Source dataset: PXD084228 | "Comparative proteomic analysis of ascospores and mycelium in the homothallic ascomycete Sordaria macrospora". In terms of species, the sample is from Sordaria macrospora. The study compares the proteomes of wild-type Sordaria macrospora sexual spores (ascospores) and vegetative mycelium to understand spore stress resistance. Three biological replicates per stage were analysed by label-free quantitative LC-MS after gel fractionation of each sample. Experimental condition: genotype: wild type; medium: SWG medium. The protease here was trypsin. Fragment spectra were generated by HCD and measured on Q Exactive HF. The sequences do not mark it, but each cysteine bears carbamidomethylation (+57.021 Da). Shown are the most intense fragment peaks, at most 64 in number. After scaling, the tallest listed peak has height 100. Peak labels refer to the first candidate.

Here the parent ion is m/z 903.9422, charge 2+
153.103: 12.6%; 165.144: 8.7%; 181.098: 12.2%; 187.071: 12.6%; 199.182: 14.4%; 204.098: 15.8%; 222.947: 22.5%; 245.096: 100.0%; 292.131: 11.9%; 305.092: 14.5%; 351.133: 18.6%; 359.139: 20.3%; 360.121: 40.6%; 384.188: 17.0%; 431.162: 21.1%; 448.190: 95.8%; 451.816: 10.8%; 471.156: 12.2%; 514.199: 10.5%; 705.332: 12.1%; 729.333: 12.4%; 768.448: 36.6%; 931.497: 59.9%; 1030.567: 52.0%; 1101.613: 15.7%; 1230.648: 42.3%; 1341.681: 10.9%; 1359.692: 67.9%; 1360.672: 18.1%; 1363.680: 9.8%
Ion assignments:
* 204.098 = y2 +NA
* 351.133 = y3 +M[Oxidation]
* 448.190 = y4 +P
* 768.448 = b7
* 931.497 = b8 +Y
* 1030.567 = b9 +V
* 1101.613 = b10 +A
* 1230.648 = b11 +E
* 1359.692 = b12 +E
* 187.071 = y2-NH3
* 384.188 = y4-CH4SO
* 431.162 = y4-NH3
* 1341.681 = b12-H2O
* 199.182 = a2
* 245.096 = int(PM[Oxidation])
* 292.131 = int(GAY)
* 359.139 = int(PM[Oxidation]N)
Plausible peptides:
  LLGAYLHYVAEEPM[Oxidation]NA - 0.99
PTMs: oxidation on M14
Molecular formula: C82H123N19O25S
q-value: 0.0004
From protein: Peptidase M20 dimerisation domain-containing protein (SMACR_06937, A0A8S8ZS56)
Residues: 518-533
Species: Sordaria macrospora
Order not shown by the fragments: L1-H7, N15-A16